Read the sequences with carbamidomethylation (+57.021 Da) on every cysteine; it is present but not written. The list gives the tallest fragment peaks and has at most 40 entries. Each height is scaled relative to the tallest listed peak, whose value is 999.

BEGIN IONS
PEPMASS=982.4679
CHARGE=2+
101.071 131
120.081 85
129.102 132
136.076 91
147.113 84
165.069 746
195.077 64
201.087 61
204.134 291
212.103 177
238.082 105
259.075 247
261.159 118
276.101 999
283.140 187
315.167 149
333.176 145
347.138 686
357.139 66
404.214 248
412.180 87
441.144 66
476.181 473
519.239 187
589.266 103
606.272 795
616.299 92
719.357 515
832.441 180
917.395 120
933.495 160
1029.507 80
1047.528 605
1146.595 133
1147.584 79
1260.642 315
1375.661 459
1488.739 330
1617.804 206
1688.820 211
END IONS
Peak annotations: 101.071 [immonium Q], 129.102 [y1-18], 147.113 [y1], 201.087 [internal AE], 204.134 [y2], 212.103 [b2-64], 259.075 [b2-17], 276.101 [b2], 283.140 [b3-64], 315.167 [y3-18], 333.176 [y3], 347.138 [b3], 404.214 [y4], 412.180 [b4-64], 476.181 [b4], 519.239 [y5], 589.266 [b5], 606.272 [y6], 719.357 [y7], 832.441 [y8], 917.395 [b8], 933.495 [y9], 1029.507 [y10-18], 1047.528 [y10], 1146.595 [y11], 1260.642 [y12], 1375.661 [y13], 1488.739 [y14], 1617.804 [y15], 1688.820 [y16]
Candidate: M(+15.99)QAELDNVNTLLSDAEGK
Confidence: 99%
Close rivals: none close
Modifications: oxidation on M1
Matched intensity: 85%
Backbone bonds with an ion: 16 of 17
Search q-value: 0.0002
Source protein: Myosin-9 isoform X1 (myh9b, A0AC58J082)
Protein positions: 1281-1298
Measured neutral mass: 1962.921 Da
Order taken from the database: M1-Q2

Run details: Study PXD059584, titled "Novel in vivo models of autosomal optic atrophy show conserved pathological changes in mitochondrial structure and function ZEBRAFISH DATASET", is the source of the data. Sample: Danio rerio. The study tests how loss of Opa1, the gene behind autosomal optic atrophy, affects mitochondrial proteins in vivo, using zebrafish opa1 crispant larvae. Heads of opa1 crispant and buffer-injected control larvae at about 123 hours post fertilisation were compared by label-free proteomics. Recorded for this sample: material: larval heads. The peptides come from proteins digested with trypsin. Instrument = Q Exactive. Multiply charged fragments may be listed at their singly charged m/z, since the data were charge-deconvoluted.